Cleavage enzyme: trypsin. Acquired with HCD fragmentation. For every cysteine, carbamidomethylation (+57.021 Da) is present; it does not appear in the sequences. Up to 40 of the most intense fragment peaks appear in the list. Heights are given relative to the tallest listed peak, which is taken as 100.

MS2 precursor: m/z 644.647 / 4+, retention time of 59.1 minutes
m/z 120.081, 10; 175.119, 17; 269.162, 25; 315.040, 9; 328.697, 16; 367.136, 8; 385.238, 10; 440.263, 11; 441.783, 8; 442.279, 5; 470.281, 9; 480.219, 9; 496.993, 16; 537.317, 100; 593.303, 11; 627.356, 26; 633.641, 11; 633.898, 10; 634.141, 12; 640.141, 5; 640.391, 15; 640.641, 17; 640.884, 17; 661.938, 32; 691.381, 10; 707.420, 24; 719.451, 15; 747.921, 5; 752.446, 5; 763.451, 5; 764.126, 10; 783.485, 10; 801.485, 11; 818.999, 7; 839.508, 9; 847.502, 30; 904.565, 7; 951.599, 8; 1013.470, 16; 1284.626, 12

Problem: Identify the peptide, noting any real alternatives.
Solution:
1) RRLTELLGAQDGALLVRLLQALR 0.99

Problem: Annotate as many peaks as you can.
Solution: 175.119 y1, 328.697 b5^2, 385.238 b6^2, 441.783 b7^2, 627.356 b11^2, 640.141 prec-H2O^4, 640.391 prec-NH3^4, 640.641 prec-NH3^4 M+1, 661.938 y12^2, 691.381 b13^2, 719.451 y13^2, 747.921 b14^2, 752.446 b6-NH3, 763.451 b21^3, 783.485 y14^2, 818.999 y15^2, 847.502 y16^2, 951.599 y8-NH3

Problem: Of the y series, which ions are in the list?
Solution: y1, y12, y13, y14, y15 and y16.

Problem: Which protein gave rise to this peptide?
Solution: Tumor necrosis factor receptor superfamily member 6B (TNFRSF6B, O95407), residues 259 to 281.

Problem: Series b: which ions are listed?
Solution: b5, b6, b7, b11, b13, b14 and b21.

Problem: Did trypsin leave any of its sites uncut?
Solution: After R1, R2 and R17; 3 in total.